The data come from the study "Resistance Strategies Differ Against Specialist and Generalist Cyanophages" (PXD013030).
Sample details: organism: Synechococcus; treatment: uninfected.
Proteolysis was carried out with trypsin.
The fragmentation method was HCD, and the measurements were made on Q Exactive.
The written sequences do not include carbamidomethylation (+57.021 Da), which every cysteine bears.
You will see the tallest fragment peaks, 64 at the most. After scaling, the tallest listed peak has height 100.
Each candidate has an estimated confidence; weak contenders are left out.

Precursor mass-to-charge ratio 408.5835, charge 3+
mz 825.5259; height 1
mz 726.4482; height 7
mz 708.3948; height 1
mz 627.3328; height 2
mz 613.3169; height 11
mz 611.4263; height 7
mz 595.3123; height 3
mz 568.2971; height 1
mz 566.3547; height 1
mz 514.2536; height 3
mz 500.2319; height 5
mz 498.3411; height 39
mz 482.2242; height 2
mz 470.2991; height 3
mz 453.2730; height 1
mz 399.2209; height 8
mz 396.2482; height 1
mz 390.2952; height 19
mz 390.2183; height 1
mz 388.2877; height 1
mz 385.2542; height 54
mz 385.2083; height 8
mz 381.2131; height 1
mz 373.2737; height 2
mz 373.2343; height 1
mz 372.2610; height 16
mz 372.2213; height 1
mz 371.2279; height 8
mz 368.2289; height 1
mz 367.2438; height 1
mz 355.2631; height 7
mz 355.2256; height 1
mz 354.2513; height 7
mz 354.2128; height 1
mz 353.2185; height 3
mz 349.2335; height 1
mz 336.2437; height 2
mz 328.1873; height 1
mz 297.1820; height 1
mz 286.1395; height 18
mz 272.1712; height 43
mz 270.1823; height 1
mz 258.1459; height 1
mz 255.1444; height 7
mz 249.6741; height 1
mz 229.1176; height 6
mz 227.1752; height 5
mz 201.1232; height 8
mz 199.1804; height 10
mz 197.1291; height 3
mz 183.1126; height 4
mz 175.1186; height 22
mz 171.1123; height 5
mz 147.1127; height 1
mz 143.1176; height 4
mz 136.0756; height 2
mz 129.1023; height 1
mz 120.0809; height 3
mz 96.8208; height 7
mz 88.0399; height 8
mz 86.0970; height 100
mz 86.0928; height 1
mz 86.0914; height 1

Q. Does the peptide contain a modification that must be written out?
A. No reportable modification.

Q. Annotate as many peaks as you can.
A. 175.1186 is y1 +R, 272.1712 is y2 +P, 385.2542 is y3 +I, 498.3411 is y4 +I, 249.6741 is y4++, 611.4263 is y5 +L, 726.4482 is y6 +D, 825.5259 is y7 +V, 229.1176 is b2 +LD, 286.1395 is b3 +G, 399.2209 is b4 +L, 613.3169 is b6 +VD, 255.1444 is y2-NH3, 367.2438 is y3-H2O, 368.2289 is y3-NH3, 381.2131 is b4-H2O, 595.3123 is b6-H2O, 708.3948 is b7-H2O, 201.1232 is a2, 258.1459 is a3, 371.2279 is a4, 143.1176 is int(GL-CO), 171.1123 is int(GL), 199.1804 is int(LI-CO), 227.1752 is int(LI), 270.1823 is int(GLV), 328.1873 is int(LVD), 385.2083 is int(DGLV), 86.0970 is imm L/I, 88.0399 is imm D

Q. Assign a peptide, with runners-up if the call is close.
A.
1. LDGLVDLIIPR [very high, 99%]

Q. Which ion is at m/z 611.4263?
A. m/z 611.4263: y5, the last 5 residues (LIIPR), charge 1+.